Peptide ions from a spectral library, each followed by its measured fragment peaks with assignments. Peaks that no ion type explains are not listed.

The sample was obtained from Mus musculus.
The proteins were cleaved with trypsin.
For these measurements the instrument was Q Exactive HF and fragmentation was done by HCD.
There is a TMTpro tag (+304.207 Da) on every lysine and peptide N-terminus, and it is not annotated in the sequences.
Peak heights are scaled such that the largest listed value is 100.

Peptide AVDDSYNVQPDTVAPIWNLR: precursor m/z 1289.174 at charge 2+
175.120:10% y1
305.216:41% whole tag
348.258:8% a1
376.252:50% b1
402.249:6% y3
475.323:29% b2
590.349:45% b3
705.378:56% b4
792.408:14% b5
798.466:38% y6
869.502:35% y7
927.479:12% a6
955.476:24% b6
1069.516:43% b7
1069.620:82% y9
1167.624:10% y10-NH3
1168.586:39% b8
1281.700:100% y11
1296.645:32% b9
1409.754:11% y12
1872.957:29% y16
How sure: almost certain, 99%